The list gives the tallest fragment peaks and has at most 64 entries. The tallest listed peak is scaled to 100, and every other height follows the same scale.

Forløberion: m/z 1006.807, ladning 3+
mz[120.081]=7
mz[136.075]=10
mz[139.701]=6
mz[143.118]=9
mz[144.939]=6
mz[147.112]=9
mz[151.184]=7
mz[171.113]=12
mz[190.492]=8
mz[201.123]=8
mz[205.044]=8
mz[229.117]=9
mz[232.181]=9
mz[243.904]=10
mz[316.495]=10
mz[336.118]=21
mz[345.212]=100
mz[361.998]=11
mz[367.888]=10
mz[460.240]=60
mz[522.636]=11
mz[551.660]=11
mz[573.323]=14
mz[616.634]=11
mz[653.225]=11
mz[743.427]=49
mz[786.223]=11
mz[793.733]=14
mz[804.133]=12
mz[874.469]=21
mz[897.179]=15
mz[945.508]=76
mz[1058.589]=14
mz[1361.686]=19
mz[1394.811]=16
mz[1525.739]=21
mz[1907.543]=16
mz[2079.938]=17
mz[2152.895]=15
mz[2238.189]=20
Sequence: VASGTGNFGFNAANGEYGDMIAMGILDPTK - highly likely, 90%
Mods: none
Matched intensity: 60%
From protein: Chaperonin GroEL (groEL, A0A2K8UEQ2)
Protein's organism: Candidatus Thiodictyon
Measured neutral mass: 3017.399 Da
Annotated peaks: 345.212: y3; 945.508: y9; 460.240: y4; 743.427: y7; 336.118: internal-YGD; 874.469: y8; 1361.686: y13; 1058.589: y10; 573.323: y5; 171.113: b2; 136.075: imm(Y); 147.112: y1; 143.118: a2; 229.117: internal-LD; 201.123: internal-LD-CO; 120.081: imm(F)

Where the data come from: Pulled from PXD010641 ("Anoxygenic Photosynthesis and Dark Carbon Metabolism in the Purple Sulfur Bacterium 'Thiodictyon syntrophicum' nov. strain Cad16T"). This one is from Candidatus Thiodictyon syntrophicum str. Cad16. Conditions of this sample: strain: Cad16T; genome: GCA_002813775.1; material: cells from in situ dialysis bag culture; medium: autotrophic Pfennig's medium II; setting: Lake Cadagno chemocline, in situ. Protease used: trypsin. MS instrument: Q Exactive | fragmentation: HCD.